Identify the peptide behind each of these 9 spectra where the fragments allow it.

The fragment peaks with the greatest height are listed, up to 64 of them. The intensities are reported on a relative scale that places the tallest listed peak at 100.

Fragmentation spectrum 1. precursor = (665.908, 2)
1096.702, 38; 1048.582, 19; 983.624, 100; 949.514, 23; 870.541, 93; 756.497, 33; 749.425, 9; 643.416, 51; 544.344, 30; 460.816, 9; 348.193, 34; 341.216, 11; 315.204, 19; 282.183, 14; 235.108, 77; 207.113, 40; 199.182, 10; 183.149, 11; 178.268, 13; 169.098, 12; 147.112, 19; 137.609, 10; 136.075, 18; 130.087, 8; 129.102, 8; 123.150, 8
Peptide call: AYILNLVK(+27.99)QIK
Estimated confidence: probable, 90%
Peak identities:
129.102: y1-H2O
130.087: y1-NH3
136.075: imm Y
147.112: y1
207.113: a2
235.108: b2
341.216: int(ILN)
348.193: b3
544.344: y4
643.416: y5
756.497: y6
870.541: y7
983.624: y8
1096.702: y9

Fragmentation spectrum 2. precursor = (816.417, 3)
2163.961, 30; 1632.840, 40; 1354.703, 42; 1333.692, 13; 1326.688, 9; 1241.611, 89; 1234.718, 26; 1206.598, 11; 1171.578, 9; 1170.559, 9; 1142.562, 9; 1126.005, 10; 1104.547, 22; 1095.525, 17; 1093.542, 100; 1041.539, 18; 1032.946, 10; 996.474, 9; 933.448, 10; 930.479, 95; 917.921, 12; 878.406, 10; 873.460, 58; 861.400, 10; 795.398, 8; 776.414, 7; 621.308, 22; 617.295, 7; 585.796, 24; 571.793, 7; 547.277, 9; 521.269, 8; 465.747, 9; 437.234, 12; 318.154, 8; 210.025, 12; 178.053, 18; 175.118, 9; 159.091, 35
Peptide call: VFLRPSPEDEAIYGPNTK(+27.99)MVR
Estimated confidence: outside chance, 35%
Peak identities:
175.118: y1
437.234: y7²⁺
465.747: y8²⁺
521.269: b9²⁺
547.277: y9²⁺
585.796: b10²⁺
621.308: b11²⁺
776.414: y6
873.460: y7
917.921: y16²⁺
930.479: y8
1041.539: b9
1093.542: y9
1170.559: b10
1241.611: b11
1354.703: b12

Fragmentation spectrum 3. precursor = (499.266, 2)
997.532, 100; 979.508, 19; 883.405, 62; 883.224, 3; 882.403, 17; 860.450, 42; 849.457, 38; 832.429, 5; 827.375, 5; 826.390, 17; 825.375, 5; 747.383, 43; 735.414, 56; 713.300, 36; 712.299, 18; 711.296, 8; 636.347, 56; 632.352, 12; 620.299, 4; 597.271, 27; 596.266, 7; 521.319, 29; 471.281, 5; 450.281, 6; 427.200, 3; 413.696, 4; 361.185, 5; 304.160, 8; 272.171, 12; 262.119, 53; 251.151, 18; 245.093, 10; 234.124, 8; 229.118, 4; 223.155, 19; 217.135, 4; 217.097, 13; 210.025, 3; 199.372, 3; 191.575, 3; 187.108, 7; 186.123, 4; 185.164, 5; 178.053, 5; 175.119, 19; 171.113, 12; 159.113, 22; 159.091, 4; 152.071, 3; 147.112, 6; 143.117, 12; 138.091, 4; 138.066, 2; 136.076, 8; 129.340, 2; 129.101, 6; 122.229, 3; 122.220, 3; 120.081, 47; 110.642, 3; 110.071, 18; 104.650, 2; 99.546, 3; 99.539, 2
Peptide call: FNVDAFKR selected as M+1
Estimated confidence: probable, 90%
Peak identities:
120.081: imm F
175.119: y1
234.124: a2
245.093: b2-NH3
262.119: b2
361.185: b3
450.281: y3
521.319: y4
636.347: y5
735.414: y6
832.429: y7-NH3
849.457: y7

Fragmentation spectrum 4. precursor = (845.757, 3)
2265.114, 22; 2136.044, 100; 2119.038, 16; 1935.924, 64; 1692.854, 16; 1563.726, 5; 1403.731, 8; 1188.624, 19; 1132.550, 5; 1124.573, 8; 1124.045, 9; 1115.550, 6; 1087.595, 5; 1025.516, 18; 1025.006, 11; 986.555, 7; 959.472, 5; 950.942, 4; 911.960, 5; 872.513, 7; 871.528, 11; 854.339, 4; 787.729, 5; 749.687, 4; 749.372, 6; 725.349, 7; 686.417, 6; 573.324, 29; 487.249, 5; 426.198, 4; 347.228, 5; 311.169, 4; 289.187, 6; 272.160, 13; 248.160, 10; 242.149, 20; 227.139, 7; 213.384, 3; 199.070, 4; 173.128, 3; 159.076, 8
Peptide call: SALQSINEW(+31.99)ASQTTDGKLPEVTK
Estimated confidence: probable, 85%
Peak identities:
159.076: b2
242.149: int(LQ)
248.160: y2
272.160: b3
347.228: y3
487.249: b5
573.324: y5
686.417: y6
871.528: y8
959.472: y17-H2O²⁺
986.555: y9
1025.006: y18²⁺
1025.516: y18²⁺ iso1
1087.595: y10
1124.045: y20-NH3²⁺
1132.550: y20²⁺
1403.731: y13
1692.854: y15
1935.924: y17
2119.038: y19-NH3
2136.044: y19

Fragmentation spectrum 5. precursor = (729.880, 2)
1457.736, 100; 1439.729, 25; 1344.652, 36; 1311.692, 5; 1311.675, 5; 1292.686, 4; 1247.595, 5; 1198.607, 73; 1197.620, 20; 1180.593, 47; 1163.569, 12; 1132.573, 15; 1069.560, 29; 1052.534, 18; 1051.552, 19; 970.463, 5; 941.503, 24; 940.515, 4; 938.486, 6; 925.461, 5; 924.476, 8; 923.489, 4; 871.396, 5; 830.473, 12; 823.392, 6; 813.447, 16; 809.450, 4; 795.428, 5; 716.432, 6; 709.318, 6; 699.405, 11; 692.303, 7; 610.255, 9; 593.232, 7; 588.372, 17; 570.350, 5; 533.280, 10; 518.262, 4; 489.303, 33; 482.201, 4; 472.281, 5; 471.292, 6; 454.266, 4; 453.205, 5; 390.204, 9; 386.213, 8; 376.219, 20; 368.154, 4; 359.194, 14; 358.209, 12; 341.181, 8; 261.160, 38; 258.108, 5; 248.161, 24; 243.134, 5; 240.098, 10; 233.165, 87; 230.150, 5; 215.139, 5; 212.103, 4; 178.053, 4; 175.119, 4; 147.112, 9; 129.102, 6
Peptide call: FLEQQ(-17.03)NQVLQTK
Estimated confidence: uncertain, 60%
Next best: FLEQQN(-17.03)QVLQTK (outside chance, 10%)
The peaks do not settle the modification site.
Peak identities for the first candidate:
129.102: y1-H2O
147.112: y1
212.103: int(QQ(-17.03)-CO)
215.139: int(LE-CO)
230.150: y2-H2O
233.165: a2
240.098: int(QQ(-17.03))
243.134: int(LE)
248.161: y2
258.108: int(EQ)
261.160: b2
358.209: y3-H2O
359.194: y3-NH3
376.219: y3
390.204: b3
471.292: y4-H2O
472.281: y4-NH3
482.201: int(QQ(-17.03)NQ)
489.303: y4
518.262: b4
588.372: y5
699.405: y6-NH3
716.432: y6
813.447: y7-NH3
830.473: y7
871.396: b7
923.489: y8-H2O
924.476: y8-NH3
941.503: y8
970.463: b8
1051.552: y9-H2O
1052.534: y9-NH3
1069.560: y9
1180.593: y10-H2O
1198.607: y10
1311.692: y11

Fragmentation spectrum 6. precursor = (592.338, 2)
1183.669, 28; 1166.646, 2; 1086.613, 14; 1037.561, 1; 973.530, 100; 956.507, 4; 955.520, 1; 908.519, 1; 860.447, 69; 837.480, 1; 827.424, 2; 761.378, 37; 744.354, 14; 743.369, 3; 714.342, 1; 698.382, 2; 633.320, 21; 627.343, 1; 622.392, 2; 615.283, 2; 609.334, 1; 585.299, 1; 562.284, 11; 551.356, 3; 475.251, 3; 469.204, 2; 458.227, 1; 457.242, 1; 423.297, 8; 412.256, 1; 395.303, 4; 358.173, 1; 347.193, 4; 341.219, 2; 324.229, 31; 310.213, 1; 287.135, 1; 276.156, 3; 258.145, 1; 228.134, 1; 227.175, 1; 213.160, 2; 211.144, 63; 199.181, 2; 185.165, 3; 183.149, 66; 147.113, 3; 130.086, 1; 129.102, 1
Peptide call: PIIVQASQAEK
Estimated confidence: secure, 99%
Peak identities:
129.102: y1-H2O
130.086: y1-NH3
147.113: y1
183.149: a2
185.165: int(IV-CO)
199.181: int(II-CO)
211.144: b2
213.160: int(IV)
227.175: int(II)
228.134: int(VQ)
258.145: y2-H2O
276.156: y2
287.135: int(QAS)
324.229: b3
341.219: int(IVQ)
347.193: y3
358.173: int(ASQA)
395.303: a4
412.256: int(IVQA)
423.297: b4
457.242: y4-H2O
458.227: y4-NH3
475.251: y4
551.356: b5
562.284: y5
622.392: b6
633.320: y6
743.369: y7-H2O
744.354: y7-NH3
761.378: y7
837.480: b8
860.447: y8
908.519: b9
955.520: y9-H2O
956.507: y9-NH3
973.530: y9
1037.561: b10
1086.613: y10
1183.669: p

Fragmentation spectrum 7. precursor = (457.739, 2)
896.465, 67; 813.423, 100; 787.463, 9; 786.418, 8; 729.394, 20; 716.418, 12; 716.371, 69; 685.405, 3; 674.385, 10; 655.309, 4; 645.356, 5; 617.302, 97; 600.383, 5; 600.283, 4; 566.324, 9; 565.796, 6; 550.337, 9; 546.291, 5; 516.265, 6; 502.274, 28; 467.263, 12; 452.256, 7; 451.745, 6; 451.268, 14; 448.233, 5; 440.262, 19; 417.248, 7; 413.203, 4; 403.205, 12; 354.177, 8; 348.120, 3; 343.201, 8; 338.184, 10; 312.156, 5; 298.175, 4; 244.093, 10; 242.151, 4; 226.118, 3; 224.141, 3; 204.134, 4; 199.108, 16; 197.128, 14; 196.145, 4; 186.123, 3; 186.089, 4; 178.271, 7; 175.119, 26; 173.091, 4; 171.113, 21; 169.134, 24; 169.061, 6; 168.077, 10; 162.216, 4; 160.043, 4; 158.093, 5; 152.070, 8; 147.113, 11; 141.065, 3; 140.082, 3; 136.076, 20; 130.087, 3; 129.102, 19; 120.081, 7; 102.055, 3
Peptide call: TPVDVNNR
Estimated confidence: secure, 99%
Peak identities:
158.093: y1-NH3
169.134: int(PV-CO)
171.113: a2
175.119: y1
197.128: int(PV)
199.108: b2
298.175: b3
312.156: int(PVD)
403.205: y3
413.203: b4
502.274: y4
617.302: y5
716.371: y6
813.423: y7

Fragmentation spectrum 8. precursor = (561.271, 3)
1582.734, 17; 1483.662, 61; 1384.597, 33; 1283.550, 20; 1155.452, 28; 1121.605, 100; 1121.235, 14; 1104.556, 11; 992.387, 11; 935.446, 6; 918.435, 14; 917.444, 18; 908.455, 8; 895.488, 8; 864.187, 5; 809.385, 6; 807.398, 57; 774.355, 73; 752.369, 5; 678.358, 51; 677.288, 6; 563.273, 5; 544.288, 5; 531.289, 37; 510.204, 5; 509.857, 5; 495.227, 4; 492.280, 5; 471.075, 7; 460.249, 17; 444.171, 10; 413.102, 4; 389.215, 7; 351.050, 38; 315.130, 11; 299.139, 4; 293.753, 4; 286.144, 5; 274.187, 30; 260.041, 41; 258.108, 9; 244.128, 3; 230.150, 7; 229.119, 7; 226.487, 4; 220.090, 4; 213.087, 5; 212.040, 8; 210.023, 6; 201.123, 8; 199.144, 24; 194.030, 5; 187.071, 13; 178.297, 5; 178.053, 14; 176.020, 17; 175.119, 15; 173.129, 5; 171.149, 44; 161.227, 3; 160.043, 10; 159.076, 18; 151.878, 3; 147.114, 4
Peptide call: VVVTKYCDPDSYHR
Estimated confidence: secure, 99%
Peak identities:
171.149: a2
175.119: y1
199.144: b2
492.280: int(VTKY)
495.227: y12³⁺
510.204: int(KYCD)
774.355: y6
908.455: b8
992.387: y8
1155.452: y9
1283.550: y10
1384.597: y11
1483.662: y12
1582.734: y13

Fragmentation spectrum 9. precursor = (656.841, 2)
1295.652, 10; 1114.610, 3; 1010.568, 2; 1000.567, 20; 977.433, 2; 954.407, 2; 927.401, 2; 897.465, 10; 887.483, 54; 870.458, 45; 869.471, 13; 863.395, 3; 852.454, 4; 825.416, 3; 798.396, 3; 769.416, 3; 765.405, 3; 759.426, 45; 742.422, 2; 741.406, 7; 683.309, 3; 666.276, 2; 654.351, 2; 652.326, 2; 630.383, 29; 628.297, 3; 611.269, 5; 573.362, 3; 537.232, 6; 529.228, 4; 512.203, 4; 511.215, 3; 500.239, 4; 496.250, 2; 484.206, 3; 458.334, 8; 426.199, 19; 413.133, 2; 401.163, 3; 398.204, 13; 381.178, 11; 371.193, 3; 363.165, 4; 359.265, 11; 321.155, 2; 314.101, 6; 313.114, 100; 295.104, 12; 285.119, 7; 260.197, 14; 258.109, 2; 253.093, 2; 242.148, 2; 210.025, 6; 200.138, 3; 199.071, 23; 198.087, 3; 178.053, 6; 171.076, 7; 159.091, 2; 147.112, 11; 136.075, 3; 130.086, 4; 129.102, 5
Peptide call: (+26.02)-DGNIQEGDVVLK
Estimated confidence: favoured, 80%
Peak identities:
129.102: y1-H2O
130.086: y1-NH3
147.112: y1
171.076: a2
199.071: b2
242.148: int(IQ)
258.109: int(QE)
260.197: y2
285.119: a3
295.104: b3-H2O
313.114: b3
359.265: y3
371.193: int(IQE)
398.204: a4
426.199: b4
458.334: y4
537.232: b5-NH3
573.362: y5
630.383: y6
666.276: b6-NH3
759.426: y7
869.471: y8-H2O
870.458: y8-NH3
887.483: y8
1000.567: y9
1114.610: y10

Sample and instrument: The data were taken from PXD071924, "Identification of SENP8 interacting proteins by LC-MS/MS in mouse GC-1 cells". Organism(s): Mus musculus. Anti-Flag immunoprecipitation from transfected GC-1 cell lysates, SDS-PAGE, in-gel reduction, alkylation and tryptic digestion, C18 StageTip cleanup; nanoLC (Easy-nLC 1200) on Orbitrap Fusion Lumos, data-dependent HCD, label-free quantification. Enzyme: trypsin. Acquisition instrument: Orbitrap Fusion Lumos. These are deconvoluted peaks, so an ion of higher charge, the precursor included, can appear at its 1+ m/z.